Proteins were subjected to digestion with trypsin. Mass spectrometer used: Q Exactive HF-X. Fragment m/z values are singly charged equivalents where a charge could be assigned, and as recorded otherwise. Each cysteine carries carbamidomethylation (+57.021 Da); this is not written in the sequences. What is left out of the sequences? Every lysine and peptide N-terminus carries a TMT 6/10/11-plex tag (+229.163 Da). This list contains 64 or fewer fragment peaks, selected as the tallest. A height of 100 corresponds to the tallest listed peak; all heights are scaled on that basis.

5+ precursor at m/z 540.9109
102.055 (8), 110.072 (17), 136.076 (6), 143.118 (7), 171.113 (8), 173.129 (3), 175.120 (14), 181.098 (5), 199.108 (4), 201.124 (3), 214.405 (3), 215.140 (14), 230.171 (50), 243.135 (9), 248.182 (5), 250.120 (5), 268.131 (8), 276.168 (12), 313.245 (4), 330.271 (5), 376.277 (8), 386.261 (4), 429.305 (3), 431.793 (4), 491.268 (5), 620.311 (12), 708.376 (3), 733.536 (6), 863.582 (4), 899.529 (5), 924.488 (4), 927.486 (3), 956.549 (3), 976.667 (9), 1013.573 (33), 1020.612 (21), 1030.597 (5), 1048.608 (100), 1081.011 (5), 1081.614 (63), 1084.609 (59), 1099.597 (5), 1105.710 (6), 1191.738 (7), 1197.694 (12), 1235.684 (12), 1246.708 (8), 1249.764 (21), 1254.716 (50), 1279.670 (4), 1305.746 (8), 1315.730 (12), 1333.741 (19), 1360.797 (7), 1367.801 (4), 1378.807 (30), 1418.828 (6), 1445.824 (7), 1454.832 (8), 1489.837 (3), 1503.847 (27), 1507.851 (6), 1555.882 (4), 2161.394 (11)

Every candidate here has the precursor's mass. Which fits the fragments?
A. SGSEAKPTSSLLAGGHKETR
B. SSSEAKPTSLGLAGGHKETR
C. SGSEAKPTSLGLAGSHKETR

B = SSSEAKPTSLGLAGGHKETR. Match counts for b and y ions: 9 for A, 17 for B and 4 for C.

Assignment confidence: 0.99
Marked peaks: y1 +R at 175.12, y2 +T at 276.17, y5 +HKE at 899.53, y6 +G at 956.55, y7 +G at 1013.57, y8 +A at 1084.61, y9 +L at 1197.69, y10 +G at 1254.72, y11 +L at 1367.80, y12 +S at 1454.83, y13 +T at 1555.88, b3 +SSS at 491.27, b4 +E at 620.31, b6 +AK at 1048.61, b8 +PT at 1246.71, b9 +S at 1333.74, b11 +LG at 1503.85, b6-H2O at 1030.60, b9-H2O at 1315.73, a6 at 1020.61, a9 at 1305.75, int LG-CO at 143.12, int LG at 171.11, int SL-CO at 173.13, int PT-H2O at 181.10, int PT at 199.11, int SL at 201.12, int AK at 429.31, Imm-E at 102.06, Imm-H at 110.07, cleaved tag at 230.17